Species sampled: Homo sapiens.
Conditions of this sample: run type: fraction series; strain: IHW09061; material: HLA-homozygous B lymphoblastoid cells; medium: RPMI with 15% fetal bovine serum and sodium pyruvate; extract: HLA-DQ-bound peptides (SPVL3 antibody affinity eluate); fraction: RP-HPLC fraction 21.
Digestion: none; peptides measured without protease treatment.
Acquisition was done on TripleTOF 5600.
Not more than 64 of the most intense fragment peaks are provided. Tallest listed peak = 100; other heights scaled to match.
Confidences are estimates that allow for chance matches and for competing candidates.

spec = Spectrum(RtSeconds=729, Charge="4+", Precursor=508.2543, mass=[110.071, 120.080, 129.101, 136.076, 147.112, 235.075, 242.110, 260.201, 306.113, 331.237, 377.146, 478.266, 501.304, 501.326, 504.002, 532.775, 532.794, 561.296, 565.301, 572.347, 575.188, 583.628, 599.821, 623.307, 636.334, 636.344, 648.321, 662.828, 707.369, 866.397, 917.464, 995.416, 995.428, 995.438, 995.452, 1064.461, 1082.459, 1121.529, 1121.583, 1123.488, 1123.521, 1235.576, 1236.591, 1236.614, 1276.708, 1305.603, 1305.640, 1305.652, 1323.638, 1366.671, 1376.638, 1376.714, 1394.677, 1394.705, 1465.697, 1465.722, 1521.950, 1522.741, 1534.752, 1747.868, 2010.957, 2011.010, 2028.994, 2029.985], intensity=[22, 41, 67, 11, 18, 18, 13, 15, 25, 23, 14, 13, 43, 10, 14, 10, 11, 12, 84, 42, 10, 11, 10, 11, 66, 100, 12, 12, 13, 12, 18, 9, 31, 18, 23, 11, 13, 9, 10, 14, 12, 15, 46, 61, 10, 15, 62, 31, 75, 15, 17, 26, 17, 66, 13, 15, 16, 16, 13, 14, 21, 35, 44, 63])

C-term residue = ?
Lysine, symbol K.

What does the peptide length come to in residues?
Residue count: 18.

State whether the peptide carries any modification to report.
Yes, the peptide bears oxidation on M15.

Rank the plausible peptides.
{"LKENERFFGDSAASM[Oxidation]AIK": "probable"}

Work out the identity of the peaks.
120.08: F immonium; 129.10: y1-H2O; 147.11: y1; 260.20: y2; 306.11: internal ASM[Oxidation]; 331.24: y3; 377.15: internal AASM[Oxidation]; 478.27: y4; 501.30: y5-CH4SO; 504.00: prec-NH3^4; 532.78: b8^2; 561.30: b9^2; 565.30: y5; 636.33: y6; 707.37: y7; 917.46: b7; 1121.58: b9; 1236.59: b10; 1305.64: b11-H2O; 1323.64: b11; 1366.67: a12; 1376.64: b12-H2O; 1394.68: b12; 1465.70: b13; 1534.75: b14-H2O; 2029.99: prec

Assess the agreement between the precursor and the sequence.
The computed m/z is 508.2557; the error is therefore -2.8 ppm.

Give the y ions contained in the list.
y1, y2, y3, y4, y5, y6 and y7.